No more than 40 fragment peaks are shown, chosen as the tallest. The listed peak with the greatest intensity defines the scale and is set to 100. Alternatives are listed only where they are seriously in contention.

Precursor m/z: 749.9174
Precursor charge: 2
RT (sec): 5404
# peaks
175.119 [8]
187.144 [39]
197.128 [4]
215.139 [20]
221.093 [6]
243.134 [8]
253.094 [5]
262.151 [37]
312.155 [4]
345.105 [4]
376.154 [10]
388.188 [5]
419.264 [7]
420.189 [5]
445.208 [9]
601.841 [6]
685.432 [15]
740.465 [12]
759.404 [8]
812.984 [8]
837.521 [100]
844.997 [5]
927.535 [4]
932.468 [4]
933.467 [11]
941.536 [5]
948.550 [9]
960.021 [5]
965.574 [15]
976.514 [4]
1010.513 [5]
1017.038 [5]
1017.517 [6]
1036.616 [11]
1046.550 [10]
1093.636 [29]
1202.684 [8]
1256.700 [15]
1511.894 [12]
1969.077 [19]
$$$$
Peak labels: 175.119 is y1 | 215.139 is a2 | 221.093 is internal YG | 243.134 is b2 | 388.188 is b3-H2O | 419.264 is y7^2+ | 420.189 is internal YGAQ | 445.208 is b4-H2O | 740.465 is y6 | 837.521 is y7 | 948.550 is y8-NH3 | 965.574 is y8 | 1036.616 is y9 | 1093.636 is y10 | 1256.700 is y11
Best candidate: EIYGAQPPIELLR - very strong
PTMs: none | Monoisotopic mass: 1497.8191 Da | Error: +0.7 ppm | Intensity explained: 51% | Bonds covered: 7 of 12 | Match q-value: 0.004 | Source protein: Dynein heavy chain AAA 5 extension domain-containing protein (g.48754, A0A1B6GHY1) | Location: 263-275 | Observed mass: 1497.820 Da

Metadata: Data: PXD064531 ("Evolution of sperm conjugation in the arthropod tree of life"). Recorded for this sample: organism: Lepyronia quadrangularis; material: spermatostyles (pooled from several males); extract: SDS-PAGE gel slice, in-gel tryptic digest; fraction: gel slice 2. Enzyme: trypsin. The data come from Orbitrap Fusion Lumos.